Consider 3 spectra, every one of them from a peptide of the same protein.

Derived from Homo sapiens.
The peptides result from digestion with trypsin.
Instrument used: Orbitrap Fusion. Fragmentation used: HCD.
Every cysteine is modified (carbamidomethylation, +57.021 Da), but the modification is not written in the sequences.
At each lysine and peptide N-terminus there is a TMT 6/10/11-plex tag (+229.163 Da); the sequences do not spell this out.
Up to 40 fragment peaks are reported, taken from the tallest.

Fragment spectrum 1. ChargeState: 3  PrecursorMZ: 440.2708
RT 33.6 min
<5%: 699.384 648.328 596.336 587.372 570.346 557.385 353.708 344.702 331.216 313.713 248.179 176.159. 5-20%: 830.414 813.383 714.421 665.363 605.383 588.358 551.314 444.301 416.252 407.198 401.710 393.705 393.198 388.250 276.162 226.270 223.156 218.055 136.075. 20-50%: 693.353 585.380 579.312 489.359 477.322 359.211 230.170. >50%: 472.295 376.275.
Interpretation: ELIEQTK - near certain
What each peak is: intact tag at 230.17 | a1 at 331.22 | b1 at 359.21 | y1 at 376.28 | a2 at 444.30 | b2 at 472.30 | y2 at 477.32 | a3 at 557.39 | b3 at 585.38 | y3-H2O at 587.37 | y3-NH3 at 588.36 | y3 at 605.38 | b4 at 714.42

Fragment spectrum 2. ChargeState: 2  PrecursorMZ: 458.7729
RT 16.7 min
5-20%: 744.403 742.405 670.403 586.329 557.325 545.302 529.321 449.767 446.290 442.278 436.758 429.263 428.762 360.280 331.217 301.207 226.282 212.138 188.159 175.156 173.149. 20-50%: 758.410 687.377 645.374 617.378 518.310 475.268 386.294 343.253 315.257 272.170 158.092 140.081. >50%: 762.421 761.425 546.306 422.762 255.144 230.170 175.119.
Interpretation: TGSAVPR - very likely
What each peak is: y1-NH3 at 158.09 | y1 at 175.12 | intact tag at 230.17 | y2-NH3 at 255.14 | y2 at 272.17 | b1 at 331.22 | y4 at 442.28 | p-H2O 2+ at 449.77 | b3 at 475.27 | a4 at 518.31 | b4 at 546.31 | y6 at 586.33 | a5 at 617.38 | b5 at 645.37

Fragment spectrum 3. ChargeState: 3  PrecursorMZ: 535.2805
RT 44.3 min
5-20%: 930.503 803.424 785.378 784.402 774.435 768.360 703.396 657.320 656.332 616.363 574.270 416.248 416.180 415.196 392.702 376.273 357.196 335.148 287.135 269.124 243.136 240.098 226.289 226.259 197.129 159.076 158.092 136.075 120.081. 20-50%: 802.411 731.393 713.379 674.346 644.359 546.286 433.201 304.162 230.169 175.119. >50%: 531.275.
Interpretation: WDLSAQQIEER - near certain
What each peak is: y1-NH3 at 158.09 | internal SA at 159.08 | y1 at 175.12 | intact tag at 230.17 | y2-NH3 at 287.14 | y2 at 304.16 | y6-H2O 2+ at 392.70 | y3-H2O at 415.20 | y3-NH3 at 416.18 | b1 at 416.25 | y3 at 433.20 | b2 at 531.28 | y4 at 546.29 | a3 at 616.36 | b3 at 644.36 | y5-H2O at 656.33 | y5-NH3 at 657.32 | y5 at 674.35 | a4 at 703.40 | b4-H2O at 713.38 | b4 at 731.39 | y6-H2O at 784.40 | y6-NH3 at 785.38 | y6 at 802.41

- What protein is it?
  Thimet oligopeptidase (THOP1, P52888).

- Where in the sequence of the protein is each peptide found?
  WDLSAQQIEER (26-36), ELIEQTK (39-45), TGSAVPR (527-533).

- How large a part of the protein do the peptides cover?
  25 of 689 residues covered (4%).